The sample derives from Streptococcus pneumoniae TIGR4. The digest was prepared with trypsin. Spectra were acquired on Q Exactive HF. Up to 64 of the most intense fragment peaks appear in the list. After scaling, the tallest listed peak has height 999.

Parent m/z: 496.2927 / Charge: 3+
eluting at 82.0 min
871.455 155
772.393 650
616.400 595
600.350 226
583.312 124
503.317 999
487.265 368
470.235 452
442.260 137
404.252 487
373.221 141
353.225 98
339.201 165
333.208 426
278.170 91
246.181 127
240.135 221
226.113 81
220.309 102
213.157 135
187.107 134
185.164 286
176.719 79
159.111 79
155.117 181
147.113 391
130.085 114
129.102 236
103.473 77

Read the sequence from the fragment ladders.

With a charge of 3+, the precursor at m/z 496.2927 amounts to 1485.856 Da as a neutral molecule.

The y series goes from the C-terminus, and its starting value is water plus a proton (19.018):
y1 147.113: +128.095 = K
y2 246.181: +99.068 = V
y3 333.208: +87.027 = S
y4 404.252: +71.044 = A
y5 503.317: +99.065 = V
y6 616.400: +113.083 = L/I
MH+ - last y ion: 870.46 = an unread stretch

Starting from a proton (1.007), the b series reads from the N-terminus:
b1 155.117: +154.110 = K with the terminal +26.02
b3 373.221: +218.104 = a gap that may be A + F (this step gives no order)
b4 487.265: +114.044 = N
b5 600.350: +113.085 = L/I
b7 772.393: +172.043 = a gap that may be D + G (this step gives no order)
b8 871.455: +99.062 = V

Combined: (+26)-K[218.104]NL[172.043]VLVASVK. These steps give only the mass of each gap. Each L may be isoleucine.

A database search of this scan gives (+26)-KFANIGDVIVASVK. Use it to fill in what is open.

- FA: calculated 218.106, observed 218.104
- GD: calculated 172.048, observed 172.043
The peptide's calculated mass is 1485.856 Da.

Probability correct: 90%
Peak annotations: y5 at 503.32, b7 at 772.39, y6 at 616.40, y4 at 404.25, b4-NH3 at 470.24, y3 at 333.21, y1 at 147.11, b4 at 487.27, int VI-CO at 185.16, y1-H2O at 129.10, b5 at 600.35, b1 at 155.12, b8 at 871.46, b3 at 373.22, int VI at 213.16, int SV at 187.11, y2 at 246.18, y1-NH3 at 130.09, int SV-CO at 159.11